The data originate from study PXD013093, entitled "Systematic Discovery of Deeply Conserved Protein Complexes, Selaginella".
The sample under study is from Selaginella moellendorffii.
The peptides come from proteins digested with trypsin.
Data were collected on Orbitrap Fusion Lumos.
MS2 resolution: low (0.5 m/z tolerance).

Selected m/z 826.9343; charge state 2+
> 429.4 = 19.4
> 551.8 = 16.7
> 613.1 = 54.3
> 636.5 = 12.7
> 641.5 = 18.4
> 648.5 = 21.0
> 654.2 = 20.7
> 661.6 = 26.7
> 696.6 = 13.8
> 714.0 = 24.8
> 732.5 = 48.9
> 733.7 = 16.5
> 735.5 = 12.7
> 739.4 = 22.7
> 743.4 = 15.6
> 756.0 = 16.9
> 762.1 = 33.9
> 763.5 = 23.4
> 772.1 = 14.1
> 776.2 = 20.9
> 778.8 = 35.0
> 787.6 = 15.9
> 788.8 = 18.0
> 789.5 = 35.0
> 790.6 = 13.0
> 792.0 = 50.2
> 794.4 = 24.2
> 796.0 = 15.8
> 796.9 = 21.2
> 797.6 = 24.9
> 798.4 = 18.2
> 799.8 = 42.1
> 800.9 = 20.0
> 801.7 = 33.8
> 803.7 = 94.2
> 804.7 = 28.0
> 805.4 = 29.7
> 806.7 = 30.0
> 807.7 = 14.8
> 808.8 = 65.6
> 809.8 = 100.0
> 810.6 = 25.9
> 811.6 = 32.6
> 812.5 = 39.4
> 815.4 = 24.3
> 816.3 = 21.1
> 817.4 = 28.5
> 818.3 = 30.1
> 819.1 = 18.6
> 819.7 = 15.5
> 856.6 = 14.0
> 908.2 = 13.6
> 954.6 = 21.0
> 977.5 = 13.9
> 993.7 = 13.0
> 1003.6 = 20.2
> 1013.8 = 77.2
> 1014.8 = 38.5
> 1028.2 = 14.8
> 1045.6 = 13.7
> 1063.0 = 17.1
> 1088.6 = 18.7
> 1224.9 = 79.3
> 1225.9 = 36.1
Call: LISDPNPIAANSSTPR
Conf.: highly likely, 90%
Other possibilities: none
PTMs: none; Precursor error: +0.7 ppm; Share of listed intensity explained: 29%; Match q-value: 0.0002; Observed mass: 1651.854 Da
Peaks accounted for:
- 429.4: b4
- 613.1: y12²⁺
- 661.6: y6
- 732.5: y7
- 803.7: y8
- 804.7: y8 M+1
- 818.3: precursor-H2O²⁺
- 1013.8: y10
- 1014.8: y10 M+1
- 1224.9: y12
- 1225.9: y12 M+1